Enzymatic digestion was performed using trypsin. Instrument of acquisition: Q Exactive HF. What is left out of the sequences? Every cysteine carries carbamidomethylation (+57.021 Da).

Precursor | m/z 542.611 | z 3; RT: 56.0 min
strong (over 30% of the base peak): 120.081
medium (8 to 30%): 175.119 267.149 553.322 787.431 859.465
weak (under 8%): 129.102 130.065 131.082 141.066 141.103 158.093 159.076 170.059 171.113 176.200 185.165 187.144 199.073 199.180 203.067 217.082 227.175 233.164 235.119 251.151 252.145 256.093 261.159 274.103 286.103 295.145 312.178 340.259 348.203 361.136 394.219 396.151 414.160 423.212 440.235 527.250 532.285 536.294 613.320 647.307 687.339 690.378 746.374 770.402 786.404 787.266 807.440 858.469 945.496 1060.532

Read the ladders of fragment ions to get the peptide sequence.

Precursor at m/z 542.611 and 3+, hence neutral mass 1624.811 Da.

From a start of water plus a proton (19.018), the y ions read from the C-terminal end:
y1 175.119: +156.101 = R
y2 312.178: +137.059 = H
y3 440.235: +128.057 = Q
y4 553.322: +113.087 = L/I
y5 690.378: +137.056 = H
y6 787.431: +97.053 = P
y7 858.469: +71.038 = A
y8 945.496: +87.027 = S
y9 1060.532: +115.036 = D
Taking the last y ion from MH+ leaves 565.29 = a gap, left open

Sequence with mass gaps: {565.29}DSAPHLQHR. I and L are not distinguished.

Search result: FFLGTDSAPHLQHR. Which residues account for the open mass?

565.29 Da is FFLGT, whose residues add up to 565.290.
Calculated mass 1624.811 Da; observed 1624.811 Da.

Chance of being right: 0.99
Peak annotations:
ion	m/z
imm. F	120.081
a2	267.149
y6	787.431
y1	175.119
y4	553.322
b2	295.145
y3	440.235
int. PH	235.119
y5	690.378
int. GTD-H2O	256.093
y2	312.178
y7	858.469
y6++	394.219
int. FL-CO	233.164
y8	945.496
int. GT	159.076
y6-NH3	770.402
int. GT-H2O	141.066
int. LG	171.113
y4-NH3	536.294
int. TD	217.082
int. GTDS	361.136
int. DS	203.067
y9	1060.532
y1-NH3	158.093
int. PHLQH	613.320
int. GTD	274.103
int. HL	251.151
int. FL	261.159
y3-NH3	423.212
int. PHL	348.203
int. TD-H2O	199.073
int. GT-CO	131.082
Likely co-fragmented peptide: ILLVDGGGSVR, 2+, precursor 543.32. Ions: b2 227.175, b3 340.259, y6 532.285, y7 647.307, y8 746.374, y9 859.465